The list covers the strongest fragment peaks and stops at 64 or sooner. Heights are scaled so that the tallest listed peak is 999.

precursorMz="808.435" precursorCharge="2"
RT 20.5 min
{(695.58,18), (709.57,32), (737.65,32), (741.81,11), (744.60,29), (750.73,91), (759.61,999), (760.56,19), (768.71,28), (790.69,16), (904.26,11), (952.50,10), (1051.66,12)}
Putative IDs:
#1 KRLS(+79.97)VELTSSLFR	fair, 70%
Neutral mass: 1614.855 Da
Peak assignments: y12++ 744.60, precursor-H3PO4++ 759.61

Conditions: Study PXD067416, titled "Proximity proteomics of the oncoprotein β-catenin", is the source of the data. organism=Homo sapiens. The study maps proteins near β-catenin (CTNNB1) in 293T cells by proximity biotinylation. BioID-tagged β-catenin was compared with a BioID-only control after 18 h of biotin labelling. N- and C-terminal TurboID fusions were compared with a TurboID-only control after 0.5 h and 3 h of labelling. Sample conditions: strain: HEK293T; material: cells, streptavidin pull-down of biotinylated proteins; genotype: BioID-CTNNB1 fusion, transient; treatment: biotin; dose: 50 µM biotin; time: 18 h biotin labelling; medium: DMEM with 10% fetal bovine serum. Digestion of the proteins employed trypsin. Setup: LTQ Orbitrap Velos, CID. Fragment tolerance: 0.5 m/z.